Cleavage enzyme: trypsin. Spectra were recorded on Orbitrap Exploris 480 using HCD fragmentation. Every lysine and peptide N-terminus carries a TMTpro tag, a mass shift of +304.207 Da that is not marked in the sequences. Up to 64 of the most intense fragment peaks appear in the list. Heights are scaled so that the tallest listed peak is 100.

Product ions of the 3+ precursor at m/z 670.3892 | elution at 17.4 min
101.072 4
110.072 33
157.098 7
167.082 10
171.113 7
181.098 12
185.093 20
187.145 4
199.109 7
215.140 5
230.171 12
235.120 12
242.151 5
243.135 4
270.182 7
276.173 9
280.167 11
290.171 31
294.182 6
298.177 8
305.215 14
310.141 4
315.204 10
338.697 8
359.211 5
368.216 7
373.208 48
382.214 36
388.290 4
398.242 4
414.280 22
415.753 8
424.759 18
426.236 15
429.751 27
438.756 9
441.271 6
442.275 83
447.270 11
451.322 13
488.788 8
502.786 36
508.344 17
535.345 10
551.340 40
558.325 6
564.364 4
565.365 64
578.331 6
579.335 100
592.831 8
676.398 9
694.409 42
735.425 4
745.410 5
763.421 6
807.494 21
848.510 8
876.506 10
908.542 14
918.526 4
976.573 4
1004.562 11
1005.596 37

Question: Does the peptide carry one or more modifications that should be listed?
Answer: No, none to report.

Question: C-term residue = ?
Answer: K = lysine.

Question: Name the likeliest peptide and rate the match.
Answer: HHPSIQPTLEGGK
Confidence: 99%

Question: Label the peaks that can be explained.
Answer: y(1) = 451.32; y(2) = 508.34; y(3) = 565.37; y(4) = 694.41; y(5) = 807.49; y(6) = 908.54; y(7) = 1005.60; b(1) = 442.28; b(2) = 579.34; b(2)++ = 290.17; b(3)++ = 338.70; b(4) = 763.42; b(4)++ = 382.21; b(5) = 876.51; b(5)++ = 438.76; b(6) = 1004.56; b(6)++ = 502.79; y(4)-H2O = 676.40; y(8)-H2O++ = 558.33; b(4)-H2O = 745.41; b(4)-H2O++ = 373.21; b(5)-H2O++ = 429.75; b(8)-H2O++ = 592.83; a(1) = 414.28; a(2) = 551.34; a(4) = 735.43; a(5) = 848.51; a(6) = 976.57; internal PS-CO = 157.10; internal PS-H2O = 167.08; internal PT-CO = 171.11; internal PT-H2O = 181.10; internal PS = 185.09; internal TL-CO = 187.15; internal PT = 199.11; internal TL = 215.14; internal HP = 235.12; internal IQ = 242.15; internal LE = 243.14; internal PSI-H2O = 280.17; internal PSI = 298.18; internal PSIQ = 426.24; Imm-Q = 101.07; Imm-H = 110.07; intact tag = 305.22

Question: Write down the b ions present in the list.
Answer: b1, b2, b3, b4, b5 and b6.